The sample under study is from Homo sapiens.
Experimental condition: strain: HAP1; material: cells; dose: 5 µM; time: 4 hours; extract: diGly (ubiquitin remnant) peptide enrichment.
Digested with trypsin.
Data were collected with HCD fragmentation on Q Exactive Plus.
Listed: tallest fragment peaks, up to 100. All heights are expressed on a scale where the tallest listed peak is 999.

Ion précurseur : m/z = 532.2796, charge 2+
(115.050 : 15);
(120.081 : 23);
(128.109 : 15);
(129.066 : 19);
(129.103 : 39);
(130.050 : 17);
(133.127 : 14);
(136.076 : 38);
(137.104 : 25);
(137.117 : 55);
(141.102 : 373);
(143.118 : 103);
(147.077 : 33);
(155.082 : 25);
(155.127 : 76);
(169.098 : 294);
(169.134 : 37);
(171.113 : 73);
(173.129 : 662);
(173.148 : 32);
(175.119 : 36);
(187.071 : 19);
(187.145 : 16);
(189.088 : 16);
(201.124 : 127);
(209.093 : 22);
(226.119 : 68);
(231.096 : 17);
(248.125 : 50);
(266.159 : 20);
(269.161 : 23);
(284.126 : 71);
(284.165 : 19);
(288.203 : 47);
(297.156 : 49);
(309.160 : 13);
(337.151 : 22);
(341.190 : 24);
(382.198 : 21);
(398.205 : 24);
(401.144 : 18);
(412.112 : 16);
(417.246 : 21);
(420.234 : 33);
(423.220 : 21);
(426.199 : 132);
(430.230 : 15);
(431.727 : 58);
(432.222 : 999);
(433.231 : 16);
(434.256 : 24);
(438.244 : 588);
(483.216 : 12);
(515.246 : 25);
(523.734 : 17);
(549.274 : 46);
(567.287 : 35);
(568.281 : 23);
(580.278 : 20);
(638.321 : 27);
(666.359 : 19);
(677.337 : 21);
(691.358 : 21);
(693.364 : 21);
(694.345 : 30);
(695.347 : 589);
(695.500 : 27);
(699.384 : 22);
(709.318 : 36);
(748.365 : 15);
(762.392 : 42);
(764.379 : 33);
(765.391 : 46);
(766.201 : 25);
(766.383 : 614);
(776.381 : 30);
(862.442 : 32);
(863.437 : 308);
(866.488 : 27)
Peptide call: SIPAGAEPGEK[Label:13C(6)15N(2)]
Estimated probability: 99%
Elemental formula: C39[13C]6H74N10[15N]2O17; Calculated monoisotopic mass: 1062.5437 Da; Share of listed intensity explained: 78%; Backbone bonds with an ion: 8 of 10; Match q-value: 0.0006; Protein: Jupiter microtubule associated homolog 2 (JPT2, Q9H910); Position in protein: 132-142; Protein's organism: Homo sapiens; Order not shown by the fragments: S1-I2, G9-E10
Peak assignments: 129.066 AG internal; 137.117 y1-H2O+; 141.102 PA-CO internal; 155.082 PG internal; 155.127 y1+; 169.098 PA internal; 173.129 a2+; 187.071 GE internal; 201.124 b2+; 226.119 PAG internal; 266.159 y2-H2O+; 284.126 EPG internal; 297.156 PAGA internal; 341.190 y3+; 420.234 y4-H2O+; 423.220 y9-H2O++; 426.199 PAGAE internal; 432.222 y9++; 438.244 y4+; 549.274 y5-H2O+; 567.287 y5+; 638.321 y6+; 677.337 y7-H2O+; 695.347 y7+; 748.365 y8-H2O+; 766.383 y8+; 863.437 y9+